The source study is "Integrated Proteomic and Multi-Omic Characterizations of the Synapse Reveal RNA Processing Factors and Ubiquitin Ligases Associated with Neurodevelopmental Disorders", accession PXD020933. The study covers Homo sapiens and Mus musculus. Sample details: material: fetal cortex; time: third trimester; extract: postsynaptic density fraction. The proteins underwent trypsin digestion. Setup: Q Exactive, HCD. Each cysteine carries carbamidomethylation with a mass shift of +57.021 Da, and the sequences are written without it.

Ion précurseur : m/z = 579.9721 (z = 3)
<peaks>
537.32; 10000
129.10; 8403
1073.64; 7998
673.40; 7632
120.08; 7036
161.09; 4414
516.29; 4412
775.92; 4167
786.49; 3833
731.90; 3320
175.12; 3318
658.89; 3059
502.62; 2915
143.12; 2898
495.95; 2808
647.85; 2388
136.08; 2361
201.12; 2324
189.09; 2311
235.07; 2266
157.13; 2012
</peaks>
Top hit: TSSM(+15.99)EISSILQELKR, 0.90
Error: -1.9 ppm | Explained intensity: 53% | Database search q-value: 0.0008 | Neutral mass: 1736.894 Da | Stretches of unproven order: T1-S2, M4-I6, S7-I9, Q11-K14
Fragment matches: {"a(2)": 161.09, "y(1)": 175.12, "b(2)": 189.09, "IS internal": 201.12, "SM(+15.99) internal": 235.07, "y(9)^2+": 537.32, "y(5)": 673.40, "y(12)^2+": 731.90, "y(6)": 786.49, "y(9)": 1073.64}